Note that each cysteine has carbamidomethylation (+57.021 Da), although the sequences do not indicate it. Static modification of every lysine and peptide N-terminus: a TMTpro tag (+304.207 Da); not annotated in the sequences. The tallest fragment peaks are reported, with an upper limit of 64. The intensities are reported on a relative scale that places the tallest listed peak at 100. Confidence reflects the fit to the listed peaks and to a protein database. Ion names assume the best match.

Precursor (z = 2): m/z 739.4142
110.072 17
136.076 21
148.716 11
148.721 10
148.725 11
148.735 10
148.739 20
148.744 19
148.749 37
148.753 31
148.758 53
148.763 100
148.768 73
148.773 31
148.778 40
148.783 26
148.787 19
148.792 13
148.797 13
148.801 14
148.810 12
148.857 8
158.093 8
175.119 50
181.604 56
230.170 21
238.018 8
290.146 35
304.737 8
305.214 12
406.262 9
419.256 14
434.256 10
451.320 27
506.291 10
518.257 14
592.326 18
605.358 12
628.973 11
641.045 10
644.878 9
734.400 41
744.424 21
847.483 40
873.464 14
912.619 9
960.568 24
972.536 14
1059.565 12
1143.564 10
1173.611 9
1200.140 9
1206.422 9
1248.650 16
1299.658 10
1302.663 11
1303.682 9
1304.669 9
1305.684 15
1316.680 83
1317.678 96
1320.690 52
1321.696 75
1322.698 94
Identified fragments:
m/z 158.093: y1-NH3
m/z 175.119: y1
m/z 290.146: y2
m/z 305.214: cleaved tag
m/z 419.256: b1
m/z 506.291: b2
m/z 518.257: y4
m/z 605.358: b3
m/z 734.400: b4
m/z 744.424: y6
m/z 847.483: b5
m/z 873.464: y7
m/z 960.568: b6
m/z 972.536: y8
m/z 1059.565: y9
Ranking:
#1 NSVELLVEDR [0.99]
Modified residues: only the fixed ones | Intensity explained: 20% | Bond coverage: 8 of 9 | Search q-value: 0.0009 | Measured neutral mass: 1476.814 Da

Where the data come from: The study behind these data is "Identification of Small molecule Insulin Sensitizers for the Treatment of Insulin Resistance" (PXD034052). In terms of species, the sample is from Mus musculus. The sample: multiplex: pooled TMTpro-16plex channels of mixed experimental conditions. Cleavage enzyme: trypsin. Mass spectrometer Orbitrap Eclipse, fragmentation HCD.